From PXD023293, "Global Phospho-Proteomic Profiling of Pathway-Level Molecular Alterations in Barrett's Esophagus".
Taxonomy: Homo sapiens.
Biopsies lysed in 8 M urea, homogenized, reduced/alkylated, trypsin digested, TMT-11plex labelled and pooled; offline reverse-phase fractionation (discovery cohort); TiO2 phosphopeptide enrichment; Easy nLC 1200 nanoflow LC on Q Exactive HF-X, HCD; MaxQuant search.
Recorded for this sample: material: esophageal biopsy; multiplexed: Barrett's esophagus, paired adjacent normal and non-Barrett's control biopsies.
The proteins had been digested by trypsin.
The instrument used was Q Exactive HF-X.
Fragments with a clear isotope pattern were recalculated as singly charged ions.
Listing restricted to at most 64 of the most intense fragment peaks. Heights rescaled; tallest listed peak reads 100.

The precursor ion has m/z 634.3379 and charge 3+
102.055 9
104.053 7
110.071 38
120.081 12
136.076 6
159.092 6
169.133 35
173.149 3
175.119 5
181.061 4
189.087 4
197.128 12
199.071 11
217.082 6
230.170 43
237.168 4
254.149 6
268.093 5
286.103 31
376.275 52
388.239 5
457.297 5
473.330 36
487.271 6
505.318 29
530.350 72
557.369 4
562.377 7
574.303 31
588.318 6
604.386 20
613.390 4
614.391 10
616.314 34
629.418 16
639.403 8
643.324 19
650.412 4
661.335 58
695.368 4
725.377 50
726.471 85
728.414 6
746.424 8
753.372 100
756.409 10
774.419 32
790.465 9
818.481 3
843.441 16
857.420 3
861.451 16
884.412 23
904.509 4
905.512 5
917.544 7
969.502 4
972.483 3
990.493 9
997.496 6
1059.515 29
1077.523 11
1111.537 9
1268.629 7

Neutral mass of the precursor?
1899.992 Da, where the mass equals 3 times (m/z − 1.00728).

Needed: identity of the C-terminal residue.
Lysine, i.e. K.

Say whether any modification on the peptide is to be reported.
Yes, the peptide has a TMT 6/10/11-plex tag on the N-terminus and a TMT 6/10/11-plex tag on K11.

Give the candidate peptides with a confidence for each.
- [TMT6plex]-EQEHMINWVEK[TMT6plex] - very strong, 99%

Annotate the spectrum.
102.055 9 imm(E)
104.053 7 imm(M)
110.071 38 imm(H)
120.081 12 unknown
136.076 6 unknown
159.092 6 imm(W)
169.133 35 unknown
173.149 3 unknown
175.119 5 unknown
181.061 4 unknown
189.087 4 unknown
197.128 12 unknown
199.071 11 unknown
217.082 6 unknown
230.170 43 intact tag
237.168 4 unknown
254.149 6 unknown
268.093 5 unknown
286.103 31 unknown
376.275 52 y1
388.239 5 unknown
457.297 5 unknown
473.330 36 unknown
487.271 6 b2
505.318 29 y2
530.350 72 unknown
557.369 4 unknown
562.377 7 unknown
574.303 31 unknown
588.318 6 a3
604.386 20 y3
613.390 4 unknown
614.391 10 unknown
616.314 34 b3
629.418 16 unknown
639.403 8 unknown
643.324 19 unknown
650.412 4 unknown
661.335 58 unknown
695.368 4 unknown
725.377 50 a4
726.471 85 unknown
728.414 6 unknown
746.424 8 unknown
753.372 100 b4
756.409 10 unknown
774.419 32 unknown
790.465 9 y4
818.481 3 unknown
843.441 16 unknown
857.420 3 unknown
861.451 16 unknown
884.412 23 b5
904.509 4 y5
905.512 5 unknown
917.544 7 unknown
969.502 4 a6
972.483 3 unknown
990.493 9 unknown
997.496 6 b6
1059.515 29 unknown
1077.523 11 unknown
1111.537 9 b7
1268.629 7 unknown

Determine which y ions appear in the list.
y1, y2, y3, y4 and y5.

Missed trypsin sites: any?
Missed cleavages: none.

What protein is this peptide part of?
ATP synthase peripheral stalk subunit b, mitochondrial (ATP5PB, P24539), residues 211 to 221.